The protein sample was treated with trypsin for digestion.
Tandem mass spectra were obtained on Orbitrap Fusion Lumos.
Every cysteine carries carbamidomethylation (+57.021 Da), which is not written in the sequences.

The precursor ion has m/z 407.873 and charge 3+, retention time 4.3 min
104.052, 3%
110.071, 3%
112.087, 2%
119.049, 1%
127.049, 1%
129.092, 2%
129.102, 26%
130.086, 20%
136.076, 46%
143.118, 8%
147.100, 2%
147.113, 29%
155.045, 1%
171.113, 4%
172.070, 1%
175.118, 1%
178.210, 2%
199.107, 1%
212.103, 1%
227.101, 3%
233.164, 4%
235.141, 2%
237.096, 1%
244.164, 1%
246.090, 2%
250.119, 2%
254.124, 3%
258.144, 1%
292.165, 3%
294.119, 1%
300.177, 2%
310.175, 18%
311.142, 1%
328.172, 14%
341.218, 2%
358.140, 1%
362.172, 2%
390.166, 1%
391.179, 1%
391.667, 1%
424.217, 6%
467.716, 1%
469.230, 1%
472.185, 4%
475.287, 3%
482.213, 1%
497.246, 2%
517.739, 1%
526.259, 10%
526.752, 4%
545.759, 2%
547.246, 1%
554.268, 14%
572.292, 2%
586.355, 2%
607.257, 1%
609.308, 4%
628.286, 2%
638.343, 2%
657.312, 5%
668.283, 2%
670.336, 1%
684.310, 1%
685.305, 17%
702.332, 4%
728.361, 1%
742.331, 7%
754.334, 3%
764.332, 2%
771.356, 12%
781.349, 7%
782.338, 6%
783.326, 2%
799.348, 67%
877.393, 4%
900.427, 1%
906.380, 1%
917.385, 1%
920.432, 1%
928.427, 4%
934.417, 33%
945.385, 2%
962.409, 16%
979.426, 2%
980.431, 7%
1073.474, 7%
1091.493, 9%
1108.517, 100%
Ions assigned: 104.052 [immonium M], 112.087 [immonium R-NH3], 129.102 [y1-H2O], 130.086 [y1-NH3], 136.076 [immonium Y], 143.118 [a2], 147.113 [y1], 171.113 [b2], 172.070 [internal-GN], 199.107 [internal-PE-CO], 227.101 [internal-PE], 246.090 [internal-MN], 292.165 [y2-H2O], 310.175 [y2], 328.172 [internal-GNR], 358.140 [internal-PEM], 391.179 [y6++], 424.217 [y3], 469.230 [y7++], 472.185 [internal-PEMN], 497.246 [internal-NRPE], 517.739 [y8-NH3++], 545.759 [y9-H2O++], 764.332 [y6-NH3], 781.349 [y6], 920.432 [y7-NH3], 1091.493 [y9-NH3], 1108.517 [y9]
Ranked matches:
1. LGNRPEMNYK - 99%
Modified residues: none
Observed mass: 1220.597 Da